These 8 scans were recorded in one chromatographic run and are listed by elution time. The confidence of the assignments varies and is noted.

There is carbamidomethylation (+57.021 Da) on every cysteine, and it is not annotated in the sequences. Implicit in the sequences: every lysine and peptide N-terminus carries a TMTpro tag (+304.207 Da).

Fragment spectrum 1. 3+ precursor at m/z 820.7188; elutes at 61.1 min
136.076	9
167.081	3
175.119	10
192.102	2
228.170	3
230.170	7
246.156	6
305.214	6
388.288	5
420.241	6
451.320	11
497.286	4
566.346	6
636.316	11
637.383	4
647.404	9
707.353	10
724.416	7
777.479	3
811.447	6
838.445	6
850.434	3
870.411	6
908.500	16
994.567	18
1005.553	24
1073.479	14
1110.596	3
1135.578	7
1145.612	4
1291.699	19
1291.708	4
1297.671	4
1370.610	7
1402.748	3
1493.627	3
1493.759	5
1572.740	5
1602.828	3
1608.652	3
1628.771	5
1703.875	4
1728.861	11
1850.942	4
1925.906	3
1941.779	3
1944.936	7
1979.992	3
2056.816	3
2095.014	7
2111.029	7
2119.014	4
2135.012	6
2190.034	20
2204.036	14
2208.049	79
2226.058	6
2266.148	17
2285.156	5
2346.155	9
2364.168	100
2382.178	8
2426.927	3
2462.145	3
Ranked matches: {"DTDAYS[+79.9663]DLSDGEKEAR": 0.55, "DTDAYSDLS[+79.9663]DGEKEAR": 0.30, "something else": 0.15}
Positional isomers that this scan does not fully resolve.
Protein: Protein FAM131B (Fam131b, Q568Z1); Location: 109-124; Species: Rattus norvegicus
Labelled peaks (top candidate): 136.076: Imm-Y, 175.119: y1, 246.156: y2, 305.214: tag ion, 420.241: b1, 497.286: y6^2+, 636.316: b3, 707.353: b4, 870.411: b5

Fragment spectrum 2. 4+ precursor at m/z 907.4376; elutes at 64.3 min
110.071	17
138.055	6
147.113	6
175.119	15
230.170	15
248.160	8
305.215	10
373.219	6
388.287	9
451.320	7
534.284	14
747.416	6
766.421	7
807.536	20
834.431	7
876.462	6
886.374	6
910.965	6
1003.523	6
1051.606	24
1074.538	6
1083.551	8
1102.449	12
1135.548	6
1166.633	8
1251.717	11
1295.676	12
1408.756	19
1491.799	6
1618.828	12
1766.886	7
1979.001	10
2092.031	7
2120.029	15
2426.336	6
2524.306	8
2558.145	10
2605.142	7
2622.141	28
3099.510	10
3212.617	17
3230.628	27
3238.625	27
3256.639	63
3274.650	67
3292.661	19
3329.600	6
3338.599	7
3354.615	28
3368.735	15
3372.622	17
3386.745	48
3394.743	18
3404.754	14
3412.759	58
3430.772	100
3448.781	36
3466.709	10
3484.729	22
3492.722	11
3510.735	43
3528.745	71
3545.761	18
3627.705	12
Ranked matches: {"NDGVKES[+79.9663]SESTNTT[+79.9663]IEDEDTKVR": 0.15, "NDGVKESS[+79.9663]ESTNTT[+79.9663]IEDEDTKVR": 0.15, "NDGVKESSES[+79.9663]TNTT[+79.9663]IEDEDTKVR": 0.15, "NDGVKESSEST[+79.9663]NTT[+79.9663]IEDEDTKVR": 0.05, "something else": 0.50}
Positional isomers that this scan does not fully resolve.
Labelled peaks (top candidate): 175.119: y1, 305.215: tag ion, 534.284: b2, 807.536: y4, 1051.606: y6, 1166.633: y7, 1251.717: b6, 1295.676: y8, 1408.756: y9, 1491.799: y10-H3PO4, 3354.615: b22-H3PO4

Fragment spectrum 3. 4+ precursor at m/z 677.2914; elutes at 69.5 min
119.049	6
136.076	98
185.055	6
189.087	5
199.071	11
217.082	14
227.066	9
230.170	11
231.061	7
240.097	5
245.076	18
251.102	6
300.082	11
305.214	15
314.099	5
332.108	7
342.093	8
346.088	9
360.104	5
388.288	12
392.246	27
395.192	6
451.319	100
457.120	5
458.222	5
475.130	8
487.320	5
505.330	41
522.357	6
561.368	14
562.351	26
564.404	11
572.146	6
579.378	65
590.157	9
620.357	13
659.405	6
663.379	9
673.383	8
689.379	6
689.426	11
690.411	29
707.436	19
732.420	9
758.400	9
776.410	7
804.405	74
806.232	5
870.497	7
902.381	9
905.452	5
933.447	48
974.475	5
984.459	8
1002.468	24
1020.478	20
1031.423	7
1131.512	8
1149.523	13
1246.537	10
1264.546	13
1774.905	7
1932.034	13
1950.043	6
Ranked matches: {"SLDS[+79.9663]DESEDEDDDYQQK": 0.99}
Modified residues: phosphorylation on S4; Theoretical neutral mass: 2705.1362 Da; Share of listed intensity explained: 76%; Cleavages seen: 9 of 16; Protein: 28 kDa heat- and acid-stable phosphoprotein (Pdap1, Q62785); Location: 57-73; Species: Rattus norvegicus
Labelled peaks: 136.076: Imm-Y, 189.087: internal-ES-CO, 199.071: internal-ES-H2O, 217.082: internal-ES, 227.066: internal-DE-H2O, 231.061: internal-DD, 245.076: internal-DE, 305.214: tag ion, 314.099: internal-DES-H2O, 332.108: internal-DES, 342.093: internal-DED-H2O, 346.088: internal-DDD, 360.104: internal-DED, 392.246: b1, 451.319: y1, 475.130: internal-DEDD, 487.320: b2-H2O, 505.330: b2, 561.368: y2-H2O, 562.351: y2-NH3, 579.378: y2, 620.357: b3, 689.379: b4-H3PO4, 689.426: y3-H2O, 690.411: y3-NH3, 707.436: y3, 804.405: b5-H3PO4, 870.497: y4, 902.381: b5, 933.447: b6-H3PO4, 1020.478: b7-H3PO4, 1031.423: b6, 1149.523: b8-H3PO4, 1264.546: b9-H3PO4

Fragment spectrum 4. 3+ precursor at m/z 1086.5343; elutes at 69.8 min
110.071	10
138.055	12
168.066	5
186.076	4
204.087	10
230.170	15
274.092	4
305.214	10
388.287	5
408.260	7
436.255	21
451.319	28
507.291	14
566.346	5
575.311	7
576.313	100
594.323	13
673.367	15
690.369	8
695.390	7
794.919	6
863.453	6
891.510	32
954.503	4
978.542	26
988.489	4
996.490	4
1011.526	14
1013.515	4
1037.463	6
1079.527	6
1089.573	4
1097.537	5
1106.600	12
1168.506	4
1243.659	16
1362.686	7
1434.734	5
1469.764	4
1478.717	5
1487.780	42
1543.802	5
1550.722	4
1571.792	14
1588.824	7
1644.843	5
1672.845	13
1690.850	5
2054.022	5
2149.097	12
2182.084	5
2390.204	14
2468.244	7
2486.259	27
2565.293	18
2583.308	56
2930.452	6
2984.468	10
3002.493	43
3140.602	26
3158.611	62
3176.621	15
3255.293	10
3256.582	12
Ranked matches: {"MAS[+79.9663]PPPSGPPSAAHTPFHQSPVEDK": 0.55, "MASPPPS[+79.9663]GPPSAAHTPFHQSPVEDK": 0.35}
Positional isomers that this scan does not fully resolve.
Labelled peaks (top candidate): 110.071: Imm-H, 305.214: tag ion, 408.260: a1, 436.255: b1, 451.319: y1, 507.291: b2, 566.346: y2, 576.313: b3-H3PO4, 673.367: b4-H3PO4, 695.390: y3, 794.919: y11^2+, 863.453: y12^2+, 891.510: y5, 954.503: b7-H3PO4, 978.542: y6, 1011.526: b8-H3PO4, 1089.573: y7-NH3, 1106.600: y7, 1243.659: y8, 1362.686: y24-H3PO4^2+, 1434.734: b13-H3PO4, 1469.764: y10-H2O, 1487.780: y10, 1571.792: b14-H3PO4, 1588.824: y11, 1672.845: b15-H3PO4, 2054.022: b18-H3PO4, 2149.097: y17, 2182.084: b19-H3PO4, 2390.204: y20

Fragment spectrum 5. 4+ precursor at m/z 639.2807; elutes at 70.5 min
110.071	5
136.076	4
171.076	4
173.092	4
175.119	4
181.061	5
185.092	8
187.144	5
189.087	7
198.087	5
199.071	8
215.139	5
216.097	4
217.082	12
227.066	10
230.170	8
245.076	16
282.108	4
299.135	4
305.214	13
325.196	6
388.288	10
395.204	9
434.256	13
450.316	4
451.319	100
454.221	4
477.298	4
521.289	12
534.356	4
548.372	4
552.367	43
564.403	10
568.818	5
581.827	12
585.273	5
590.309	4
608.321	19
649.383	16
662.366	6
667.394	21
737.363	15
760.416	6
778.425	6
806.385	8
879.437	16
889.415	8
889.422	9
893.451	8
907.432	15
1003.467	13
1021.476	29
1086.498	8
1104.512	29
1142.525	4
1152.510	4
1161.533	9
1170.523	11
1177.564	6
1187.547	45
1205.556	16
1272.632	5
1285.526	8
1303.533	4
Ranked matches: {"ESSES[+79.9663]TNTT[+79.9663]IEDEDTK": 0.50, "ESSES[+79.9663]TNT[+79.9663]TIEDEDTK": 0.30, "ESSEST[+79.9663]NTT[+79.9663]IEDEDTK": 0.10}
Positional isomers that this scan does not fully resolve.
Protein: Calcium/calmodulin-dependent protein kinase type II subunit alpha (Camk2a, P11275); Location: 329-344; Species: Rattus norvegicus
Labelled peaks (top candidate): 189.087: internal-SE-CO, 198.087: internal-TN-H2O, 199.071: internal-SE-H2O, 216.097: internal-TN, 217.082: internal-SE, 227.066: internal-ED-H2O, 245.076: internal-ED, 305.214: tag ion, 325.196: y3-H2O^2+, 434.256: b1, 451.319: y1, 521.289: b2, 534.356: y2-H2O, 552.367: y2, 590.309: b3-H2O, 608.321: b3, 649.383: y3-H2O, 667.394: y3, 737.363: b4, 778.425: y4-H2O, 806.385: b5-H3PO4, 893.451: y5-H2O, 907.432: b6-H3PO4, 1021.476: b7-H3PO4, 1303.533: b9-H3PO4

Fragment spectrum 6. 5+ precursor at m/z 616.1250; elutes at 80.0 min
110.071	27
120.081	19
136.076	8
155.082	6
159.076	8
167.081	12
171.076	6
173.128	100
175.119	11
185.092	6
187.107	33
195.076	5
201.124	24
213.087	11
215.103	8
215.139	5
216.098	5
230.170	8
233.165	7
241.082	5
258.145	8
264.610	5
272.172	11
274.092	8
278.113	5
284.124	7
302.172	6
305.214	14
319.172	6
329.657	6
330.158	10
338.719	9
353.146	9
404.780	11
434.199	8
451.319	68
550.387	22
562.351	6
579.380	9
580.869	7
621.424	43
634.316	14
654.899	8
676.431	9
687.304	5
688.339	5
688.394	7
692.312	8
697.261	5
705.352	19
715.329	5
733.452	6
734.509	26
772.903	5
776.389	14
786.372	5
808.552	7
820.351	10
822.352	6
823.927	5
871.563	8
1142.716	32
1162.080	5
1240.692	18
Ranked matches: {"AKPS[+79.9663]PAPS[+79.9663]PTISAPDASGPQK": 0.65, "AKPS[+79.9663]PAPSPTIS[+79.9663]APDASGPQK": 0.10, "AKPS[+79.9663]PAPSPT[+79.9663]ISAPDASGPQK": 0.05, "AKPS[+79.9663]PAPSPTISAPDAS[+79.9663]GPQK": 0.05, "something else": 0.15}
Positional isomers that this scan does not fully resolve.
Labelled peaks (top candidate): 216.098: internal-ASG, 284.124: internal-APD, 302.172: internal-TIS, 305.214: tag ion, 338.719: y3^2+, 404.780: b2^2+, 451.319: y1, 562.351: y2-NH3, 579.380: y2, 676.431: y3, 733.452: y4, 808.552: b2, 1142.716: b6-H3PO4, 1240.692: b6

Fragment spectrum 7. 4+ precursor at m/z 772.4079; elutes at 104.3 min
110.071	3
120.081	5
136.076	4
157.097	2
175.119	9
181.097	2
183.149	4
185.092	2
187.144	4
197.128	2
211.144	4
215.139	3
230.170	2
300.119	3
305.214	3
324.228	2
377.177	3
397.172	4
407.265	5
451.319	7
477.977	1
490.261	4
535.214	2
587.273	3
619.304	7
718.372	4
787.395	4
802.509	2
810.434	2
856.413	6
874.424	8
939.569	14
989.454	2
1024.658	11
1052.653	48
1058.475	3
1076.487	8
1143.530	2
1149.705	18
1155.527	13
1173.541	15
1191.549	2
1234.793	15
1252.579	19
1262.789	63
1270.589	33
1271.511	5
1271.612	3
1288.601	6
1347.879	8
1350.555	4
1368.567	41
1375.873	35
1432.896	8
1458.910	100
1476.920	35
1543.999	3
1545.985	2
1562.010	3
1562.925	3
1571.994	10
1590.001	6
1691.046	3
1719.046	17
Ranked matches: {"LRVEHLPLLTIEPPSDSS[+79.9663]VELSDR": 0.75, "LRVEHLPLLTIEPPSDS[+79.9663]SVELSDR": 0.25}
Positional isomers that this scan does not fully resolve.
Protein: IQ motif and SEC7 domain-containing protein 1 (Iqsec1, A0A0G2JUG7); Location: 371-394; Species: Rattus norvegicus
Labelled peaks (top candidate): 110.071: Imm-H, 157.097: internal-PS-CO, 175.119: y1, 183.149: internal-LP-CO, 185.092: internal-PS, 187.144: internal-LT-CO, 197.128: internal-LT-H2O, 211.144: internal-LP, 215.139: internal-LT, 300.119: internal-PSD, 305.214: tag ion, 324.228: internal-LPL, 377.177: y3, 397.172: internal-PPSD, 490.261: y4, 535.214: y9-H2O^2+, 587.273: y11-H3PO4^2+, 619.304: y5, 718.372: y6, 787.395: y7-H3PO4, 802.509: b4, 874.424: y8-H3PO4, 939.569: b5, 989.454: y9-H3PO4, 1024.658: a6, 1052.653: b6, 1076.487: y10-H3PO4, 1149.705: b7, 1173.541: y11-H3PO4, 1234.793: a8, 1262.789: b8, 1270.589: y12-H3PO4, 1271.511: y11, 1347.879: a9, 1350.555: y12-H2O, 1368.567: y12, 1375.873: b9, 1458.910: b10-H2O, 1476.920: b10, 1562.010: a11, 1571.994: b11-H2O, 1590.001: b11, 1691.046: a12, 1719.046: b12

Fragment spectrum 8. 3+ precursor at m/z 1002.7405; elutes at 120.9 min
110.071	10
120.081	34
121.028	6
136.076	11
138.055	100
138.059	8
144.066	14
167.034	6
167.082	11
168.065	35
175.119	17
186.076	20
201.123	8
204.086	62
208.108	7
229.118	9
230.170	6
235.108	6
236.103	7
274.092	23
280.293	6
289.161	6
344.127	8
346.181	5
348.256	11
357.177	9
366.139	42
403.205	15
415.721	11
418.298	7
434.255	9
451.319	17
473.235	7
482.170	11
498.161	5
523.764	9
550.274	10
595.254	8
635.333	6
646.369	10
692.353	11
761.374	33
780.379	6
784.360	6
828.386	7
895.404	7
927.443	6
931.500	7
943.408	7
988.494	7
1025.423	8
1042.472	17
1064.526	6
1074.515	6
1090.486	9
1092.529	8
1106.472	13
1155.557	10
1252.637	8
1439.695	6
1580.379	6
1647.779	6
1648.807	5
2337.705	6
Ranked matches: {"EGGSGS[+79.9663]PSFSS[+79.9663]PM[+15.9949]DIFDMFFGGGGR": 0.80, "EGGSGS[+79.9663]PSFS[+79.9663]SPM[+15.9949]DIFDMFFGGGGR": 0.15}
Positional isomers that this scan does not fully resolve.
Protein: DnaJ (Hsp40) homolog, subfamily A, member 4 (Dnaja4, Q4QR73); Location: 232-256; Species: Rattus norvegicus
Labelled peaks (top candidate): 120.081: Imm-F, 175.119: y1, 289.161: y3, 346.181: y4, 403.205: y5, 434.255: b1, 550.274: y6, 635.333: b4, 692.353: b5, 761.374: b6-H3PO4, 828.386: y8, 943.408: y9, 1025.423: b8-H2O, 1090.486: y10, 1092.529: b9-H3PO4

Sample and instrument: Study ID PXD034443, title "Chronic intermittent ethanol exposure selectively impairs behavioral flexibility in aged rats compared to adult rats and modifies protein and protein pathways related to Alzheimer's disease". This one is from Rattus norvegicus. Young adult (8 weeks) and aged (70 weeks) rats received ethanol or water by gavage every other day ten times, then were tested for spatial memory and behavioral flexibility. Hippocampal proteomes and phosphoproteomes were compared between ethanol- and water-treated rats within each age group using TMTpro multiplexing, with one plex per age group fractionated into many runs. Recorded for this sample: material: hippocampus; time: young adult (8 weeks old at start); extract: phosphopeptide enrichment; tmt mix: ethanol gavage and water gavage rats; fraction: 3. Protein digestion was performed with trypsin. The experiment used Q Exactive HF as its mass spectrometer.